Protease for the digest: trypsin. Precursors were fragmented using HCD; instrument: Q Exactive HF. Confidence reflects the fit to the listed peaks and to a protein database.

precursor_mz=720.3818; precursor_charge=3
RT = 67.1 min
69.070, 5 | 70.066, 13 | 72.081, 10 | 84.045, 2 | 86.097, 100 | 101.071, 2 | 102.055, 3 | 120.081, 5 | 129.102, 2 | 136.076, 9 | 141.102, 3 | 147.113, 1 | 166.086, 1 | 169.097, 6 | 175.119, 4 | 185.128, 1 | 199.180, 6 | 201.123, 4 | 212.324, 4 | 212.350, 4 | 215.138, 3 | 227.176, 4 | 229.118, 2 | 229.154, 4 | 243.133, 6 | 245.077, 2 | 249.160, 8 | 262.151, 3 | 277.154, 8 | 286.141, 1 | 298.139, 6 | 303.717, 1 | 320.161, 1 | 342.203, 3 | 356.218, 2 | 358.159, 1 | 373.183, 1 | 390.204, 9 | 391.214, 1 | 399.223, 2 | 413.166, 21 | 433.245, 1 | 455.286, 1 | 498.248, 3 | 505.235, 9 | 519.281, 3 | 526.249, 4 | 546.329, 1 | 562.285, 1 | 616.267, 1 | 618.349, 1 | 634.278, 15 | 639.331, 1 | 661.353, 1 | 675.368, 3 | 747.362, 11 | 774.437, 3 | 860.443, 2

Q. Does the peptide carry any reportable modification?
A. The answer is no.

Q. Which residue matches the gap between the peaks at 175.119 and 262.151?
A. The residue matching the gap of 87.032 is serine (S), residue mass 87.032.

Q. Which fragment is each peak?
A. 175.119 = y1 +R, 262.151 = y2 +S, 390.204 = y3 +Q, 505.235 = y4 +D, 634.278 = y5 +E, 747.362 = y6 +L, 860.443 = y7 +I, 277.154 = b2 +YL, 519.281 = b4 +LE, 618.349 = b5 +V, 675.368 = b6 +G, 774.437 = b7 +V, 373.183 = y3-NH3, 616.267 = y5-H2O, 249.160 = a2, 141.102 = PA-CO internal, 169.097 = PA internal, 199.180 = LL-CO internal, 201.123 = EV-CO internal, 215.138 = LE-CO internal, 227.176 = LL internal, 229.118 = EV internal, 243.133 = LE internal, 245.077 = ED internal, 286.141 = EVG internal, 298.139 = PAE internal, 342.203 = LEV internal, 356.218 = LLE internal, 358.159 = EDI internal, 399.223 = LEVG internal, 413.166 = PAED internal, 455.286 = LLEV internal, 526.249 = PAEDI internal, 639.331 = PAEDII internal, 70.066 = Imm-P, 72.081 = Imm-V, 84.045 = Imm-E-H2O, 86.097 = Imm-L/I, 101.071 = Imm-Q, 102.055 = Imm-E, 136.076 = Imm-Y

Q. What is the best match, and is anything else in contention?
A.
1. YLLEVGVPAEDIILEDQSR - 99%

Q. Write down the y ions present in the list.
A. y1, y2, y3, y4, y5, y6 and y7.

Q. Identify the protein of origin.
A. DUF218 family (ElyC) (R53137_KAKDMLNK_00784, A0ABM9MU58), residues 223 to 241.